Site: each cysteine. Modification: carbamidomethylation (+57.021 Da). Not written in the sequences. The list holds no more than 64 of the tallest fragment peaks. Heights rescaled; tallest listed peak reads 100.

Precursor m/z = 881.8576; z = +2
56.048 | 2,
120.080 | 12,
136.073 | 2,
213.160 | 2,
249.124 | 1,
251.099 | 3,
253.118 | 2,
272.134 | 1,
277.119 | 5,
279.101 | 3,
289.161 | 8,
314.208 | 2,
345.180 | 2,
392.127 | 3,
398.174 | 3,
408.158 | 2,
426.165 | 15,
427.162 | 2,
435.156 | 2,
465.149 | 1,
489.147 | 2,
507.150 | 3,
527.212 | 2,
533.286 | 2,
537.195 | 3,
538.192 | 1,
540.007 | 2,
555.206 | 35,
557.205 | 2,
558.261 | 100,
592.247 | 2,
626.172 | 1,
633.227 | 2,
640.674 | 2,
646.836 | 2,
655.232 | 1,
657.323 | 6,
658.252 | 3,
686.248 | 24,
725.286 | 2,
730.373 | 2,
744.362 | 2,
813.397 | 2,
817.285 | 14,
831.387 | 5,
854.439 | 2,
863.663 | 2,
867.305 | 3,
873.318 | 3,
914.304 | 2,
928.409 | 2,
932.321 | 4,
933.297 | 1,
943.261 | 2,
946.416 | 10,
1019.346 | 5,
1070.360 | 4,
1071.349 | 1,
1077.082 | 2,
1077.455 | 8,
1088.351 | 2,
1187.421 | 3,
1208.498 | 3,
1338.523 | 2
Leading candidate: (fo)-SYFEMMDSSVPGDNR, 85%
PTMs: formylation on the N-terminus
Elemental formula: C73H107N19O28S2
Calculated mass: 1761.6974 Da
Order taken from the database: S1-Y2, P11-D13, N14-R15
Fragment ions:
289.161: y_2
558.261: y_5
657.323: y_6
744.362: y_7
831.387: y_8
946.416: y_9
1077.455: y_10
1208.498: y_11
279.101: b_2
426.165: b_3
555.206: b_4
686.248: b_5
817.285: b_6
932.321: b_7
1019.346: b_8
272.134: y_2-17
928.409: y_9-18
408.158: b_3-18
537.195: b_4-18
914.304: b_7-18
1187.421: b_10-18
251.099: a_2
398.174: a_3
527.212: a_4
658.252: a_5
249.124: int FE-28
277.119: int FE
392.127: int EMM
465.149: int MMDS
120.080: F immonium
136.073: Y immonium

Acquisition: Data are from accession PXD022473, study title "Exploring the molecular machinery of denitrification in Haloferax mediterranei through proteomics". Source organism: Haloferax mediterranei ATCC 33500. Sample details: strain: R-4 (ATCC 33500); material: membrane fraction (detergent micelles); genotype: wild type; treatment: anaerobic with 50 mM nitrate (denitrifying); time: 6 days anaerobic incubation; medium: 20% salt water with 0.5% yeast extract; extract: Triton X-100 solubilised membrane proteins; method: reversed-phase peptide LC, positive ESI QTOF, Auto MS/MS. Digestion was done with trypsin. Fragmentation was carried out by CID.